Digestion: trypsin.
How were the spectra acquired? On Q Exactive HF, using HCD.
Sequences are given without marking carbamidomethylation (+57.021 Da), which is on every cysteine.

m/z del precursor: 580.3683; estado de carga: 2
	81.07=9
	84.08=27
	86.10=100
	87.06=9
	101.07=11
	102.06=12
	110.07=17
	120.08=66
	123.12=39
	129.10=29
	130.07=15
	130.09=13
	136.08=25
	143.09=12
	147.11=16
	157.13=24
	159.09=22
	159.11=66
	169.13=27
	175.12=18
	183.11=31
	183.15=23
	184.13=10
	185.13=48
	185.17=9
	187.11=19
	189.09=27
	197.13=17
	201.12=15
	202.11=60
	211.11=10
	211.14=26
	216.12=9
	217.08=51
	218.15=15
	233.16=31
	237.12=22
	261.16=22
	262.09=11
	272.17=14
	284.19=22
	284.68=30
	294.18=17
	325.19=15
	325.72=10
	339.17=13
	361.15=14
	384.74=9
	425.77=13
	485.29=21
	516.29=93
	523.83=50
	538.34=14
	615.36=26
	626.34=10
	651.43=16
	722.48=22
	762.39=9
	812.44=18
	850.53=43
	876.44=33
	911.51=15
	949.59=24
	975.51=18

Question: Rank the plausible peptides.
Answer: {"IPVQALLHLR": 0.99}

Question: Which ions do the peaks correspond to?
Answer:
86.10,Imm-L/I
101.07,Imm-Q
110.07,Imm-H
175.12,y(1)
183.15,a(2)
211.14,b(2)
325.19,internal PVQ
425.77,y(7)++
523.83,y(9)++
538.34,y(4)
651.43,y(5)
722.48,y(6)
850.53,y(7)
949.59,y(8)

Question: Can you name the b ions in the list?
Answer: b2.

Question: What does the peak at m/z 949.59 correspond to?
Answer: The signal at m/z 949.59 is annotated y(8): the last 8 residues (VQALLHLR), charge 1+.

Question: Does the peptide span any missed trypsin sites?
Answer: Missed sites: 0.